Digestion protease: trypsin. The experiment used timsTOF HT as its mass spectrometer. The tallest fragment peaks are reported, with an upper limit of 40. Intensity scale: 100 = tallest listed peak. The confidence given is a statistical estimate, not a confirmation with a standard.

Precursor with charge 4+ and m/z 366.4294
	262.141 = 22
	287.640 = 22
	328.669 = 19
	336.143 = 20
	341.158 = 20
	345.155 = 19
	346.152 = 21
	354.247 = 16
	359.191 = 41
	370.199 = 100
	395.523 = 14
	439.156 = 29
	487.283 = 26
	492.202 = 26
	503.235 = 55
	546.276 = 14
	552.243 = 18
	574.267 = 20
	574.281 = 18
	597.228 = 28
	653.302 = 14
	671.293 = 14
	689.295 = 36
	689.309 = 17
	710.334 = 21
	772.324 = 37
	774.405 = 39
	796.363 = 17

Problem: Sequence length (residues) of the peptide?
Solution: Number of residues: 13.

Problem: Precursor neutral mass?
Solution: It is 1461.688 Da, since (m/z − 1.00728) × 4 gives that value.

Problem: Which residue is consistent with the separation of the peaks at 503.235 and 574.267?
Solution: The distance between the peaks is 71.032, which fits the residue mass of alanine (A), 71.037.

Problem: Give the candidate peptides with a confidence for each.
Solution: HLHDADTGEKPKD, firm, 99%

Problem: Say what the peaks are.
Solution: 262.141 y2, 287.640 b5^2+, 328.669 y6-NH3^2+, 336.143 b6-H2O^2+, 345.155 b6^2+, 354.247 internal KPK, 359.191 y3, 370.199 b3-H2O, 439.156 internal HDAD, 487.283 y4, 503.235 b4, 546.276 a5, 574.267 b5, 671.293 b6-H2O, 689.295 b6, 772.324 b7-H2O, 774.405 y7

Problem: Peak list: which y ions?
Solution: y2, y3, y4 and y7.

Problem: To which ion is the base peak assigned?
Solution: The identity of the m/z 370.199 peak is b3-H2O: the first 3 residues (HLH), charge 1+ after loss of water.

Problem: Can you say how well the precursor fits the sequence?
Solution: The theoretical value, m/z 366.4285, yields a relative error of +2.5 ppm.

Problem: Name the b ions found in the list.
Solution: b4, b5 and b6.